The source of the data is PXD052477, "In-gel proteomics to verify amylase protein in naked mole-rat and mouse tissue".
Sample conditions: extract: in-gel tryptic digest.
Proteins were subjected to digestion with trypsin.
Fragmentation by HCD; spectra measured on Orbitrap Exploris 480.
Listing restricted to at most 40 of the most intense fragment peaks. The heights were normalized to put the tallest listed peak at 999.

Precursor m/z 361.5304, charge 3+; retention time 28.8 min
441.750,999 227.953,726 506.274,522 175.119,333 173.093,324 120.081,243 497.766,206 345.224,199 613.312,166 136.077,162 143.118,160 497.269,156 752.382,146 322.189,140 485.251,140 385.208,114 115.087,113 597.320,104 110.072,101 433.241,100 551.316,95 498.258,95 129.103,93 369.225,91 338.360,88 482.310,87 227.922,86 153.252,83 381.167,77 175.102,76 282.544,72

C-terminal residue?
Arginine [R].

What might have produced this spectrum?
AELRQYFR (high)

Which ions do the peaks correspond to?
imm F at 120.081, imm Y at 136.077, a2 at 173.093, y1 at 175.119, y2 at 322.189, y5²⁺ at 385.208, y6-NH3²⁺ at 433.241, y6²⁺ at 441.750, y3 at 485.251, y7-H2O²⁺ at 497.269, y7-NH3²⁺ at 497.766, y7²⁺ at 506.274, y4 at 613.312, y5-NH3 at 752.382

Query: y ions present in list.
y1, y2, y3, y4, y5, y6 and y7.